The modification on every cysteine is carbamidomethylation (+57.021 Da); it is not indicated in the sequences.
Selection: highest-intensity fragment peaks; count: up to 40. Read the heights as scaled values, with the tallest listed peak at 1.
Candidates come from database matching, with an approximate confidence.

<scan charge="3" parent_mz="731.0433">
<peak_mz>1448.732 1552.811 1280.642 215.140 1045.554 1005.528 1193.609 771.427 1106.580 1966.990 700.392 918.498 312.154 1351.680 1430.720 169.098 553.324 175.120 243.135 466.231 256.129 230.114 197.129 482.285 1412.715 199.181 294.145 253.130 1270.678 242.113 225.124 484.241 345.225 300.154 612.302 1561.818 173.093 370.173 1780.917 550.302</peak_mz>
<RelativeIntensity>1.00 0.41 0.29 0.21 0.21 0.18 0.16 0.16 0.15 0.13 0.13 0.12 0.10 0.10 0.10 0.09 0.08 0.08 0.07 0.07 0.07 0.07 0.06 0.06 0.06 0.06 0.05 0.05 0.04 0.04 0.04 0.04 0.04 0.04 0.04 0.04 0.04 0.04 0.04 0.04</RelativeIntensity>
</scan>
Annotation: y1 at 175.12, y3 at 345.23, y4 at 482.29, y5 at 553.32, y6 at 700.39, y7 at 771.43, y8 at 918.50, y9 at 1005.53, y10 at 1106.58, y11 at 1193.61, y12 at 1280.64, y13 at 1351.68, y14 at 1448.73, y15 at 1561.82, b2 at 243.14, y14-H2O at 1430.72, b2-H2O at 225.12, b3-H2O at 312.15, b5-H2O at 484.24, b7-H2O at 612.30, a2 at 215.14, int. PA at 169.10, int. AT at 173.09, int. TAG at 230.11, int. PAS at 256.13
Proposed peptide: ELSATAGLPASSTSFAFAHAVR 99%
Modified residues: none | Formula: C97H151N27O31 | Calculated mass: 2190.1069 Da | Precursor mass error: +0.5 ppm | Backbone bonds with an ion: 15 of 21 | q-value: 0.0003 | Source protein: Arylmalonate decarboxylase (SRIMR7_26085, A0ABY3Z644) | Position in protein: 94-115 | Species: Streptomyces rimosus

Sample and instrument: This sample is of Streptomyces rimosus subsp. rimosus origin. The sample: material: cells. Enzymatic digestion was performed using trypsin. Analysis was carried out on Q Exactive HF. Fragments with a clear isotope pattern were recalculated as singly charged ions.